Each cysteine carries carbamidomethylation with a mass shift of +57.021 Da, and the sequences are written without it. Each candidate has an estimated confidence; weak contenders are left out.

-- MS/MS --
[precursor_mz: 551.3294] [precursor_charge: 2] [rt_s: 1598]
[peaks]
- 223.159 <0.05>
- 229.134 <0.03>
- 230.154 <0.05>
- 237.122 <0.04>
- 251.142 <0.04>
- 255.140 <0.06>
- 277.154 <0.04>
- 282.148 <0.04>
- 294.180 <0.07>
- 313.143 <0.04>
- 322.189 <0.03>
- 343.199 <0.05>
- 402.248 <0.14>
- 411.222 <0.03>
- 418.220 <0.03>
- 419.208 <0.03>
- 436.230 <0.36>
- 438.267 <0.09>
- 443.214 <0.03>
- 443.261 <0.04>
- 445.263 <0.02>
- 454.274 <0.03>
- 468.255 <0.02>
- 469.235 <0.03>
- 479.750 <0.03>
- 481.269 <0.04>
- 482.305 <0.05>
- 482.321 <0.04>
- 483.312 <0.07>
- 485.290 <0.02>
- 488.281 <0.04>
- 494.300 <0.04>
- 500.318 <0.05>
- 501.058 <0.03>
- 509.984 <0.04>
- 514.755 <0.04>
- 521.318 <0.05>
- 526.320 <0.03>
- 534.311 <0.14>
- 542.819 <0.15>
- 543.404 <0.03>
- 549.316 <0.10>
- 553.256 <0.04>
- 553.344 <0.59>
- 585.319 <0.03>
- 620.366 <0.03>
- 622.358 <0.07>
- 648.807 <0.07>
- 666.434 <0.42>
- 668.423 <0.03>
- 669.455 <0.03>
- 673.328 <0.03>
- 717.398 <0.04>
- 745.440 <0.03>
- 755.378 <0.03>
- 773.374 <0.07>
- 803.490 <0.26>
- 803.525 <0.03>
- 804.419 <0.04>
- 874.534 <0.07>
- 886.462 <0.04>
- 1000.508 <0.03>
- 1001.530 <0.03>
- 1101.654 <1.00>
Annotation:
- 482.305: y4+
- 553.344: y5+
- 666.434: y6+
- 803.490: y7+
- 402.248: y7++
- 874.534: y8+
- 494.300: y9++
- 436.230: b4+
- 549.316: b5+
- 717.398: b7+
- 255.140: y2-NH3+
- 282.148: b3-NH3+
- 418.220: b4-H2O+
- 419.208: b4-NH3+
- 521.318: a5+
- 542.819: p-NH3++
- 1101.654: p+
- 322.189: internal LAH
Candidate peptides:
#1 NLAHIAPLPR (confident)
Explained intensity: 64%; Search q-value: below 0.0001; Observed mass: 1100.644 Da

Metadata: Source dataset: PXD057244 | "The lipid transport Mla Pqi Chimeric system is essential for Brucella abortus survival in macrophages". The material is from Brucella abortus. The study characterises Mpc, a lipid transport complex with homology to the Mla and Pqi systems, in Brucella abortus, looking at its roles in envelope stress tolerance, macrophage survival and outer membrane vesicle lipid composition. This proteomics dataset is a Strep-tag pull-down of MpcA from a strain carrying chromosomal MpcA-StrepTag, used to identify its interaction partners. Recorded for this sample: material: cell lysate; extract: Strep-tag affinity pull-down of MpcA (MagStrep XT beads). Digestion: trypsin. Instrument of acquisition: timsTOF Pro.